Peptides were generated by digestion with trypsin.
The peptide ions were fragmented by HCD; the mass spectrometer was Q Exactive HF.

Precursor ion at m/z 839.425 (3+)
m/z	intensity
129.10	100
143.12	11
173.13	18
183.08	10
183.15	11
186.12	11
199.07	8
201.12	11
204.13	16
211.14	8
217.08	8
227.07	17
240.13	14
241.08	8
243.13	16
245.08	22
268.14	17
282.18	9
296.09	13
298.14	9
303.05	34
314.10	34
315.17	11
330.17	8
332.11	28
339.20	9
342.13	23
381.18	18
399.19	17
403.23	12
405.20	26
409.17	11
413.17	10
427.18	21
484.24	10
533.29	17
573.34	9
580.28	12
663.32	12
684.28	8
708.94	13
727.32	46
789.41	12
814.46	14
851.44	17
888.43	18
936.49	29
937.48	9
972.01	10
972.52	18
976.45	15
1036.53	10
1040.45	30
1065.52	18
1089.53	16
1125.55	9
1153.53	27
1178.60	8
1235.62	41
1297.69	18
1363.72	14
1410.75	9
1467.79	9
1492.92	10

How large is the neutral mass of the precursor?
2515.253 Da; that is (m/z − 1.00728) times 3.

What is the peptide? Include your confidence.
[Gln->pyro-Glu]-QRPSGAM[Oxidation]PSEIKGLEFSEGLAQGK
ID confidence: firm, 99%
Could also be: nothing close

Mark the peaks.
129.10 y1-H2O; 727.32 b7; 1235.62 y12; 1040.45 b10; 1153.53 b11; 1065.52 y10; 268.14 b2; 1089.53 b11-CH4SO; 204.13 y2; 976.45 b10-CH4SO; 1363.72 y13; 403.23 y4; 580.28 b6; 789.41 y8; 663.32 b7-CH4SO; 315.17 y3-NH3; 186.12 y2-H2O; 573.34 y6; 330.17 int(SEI); 1178.60 y11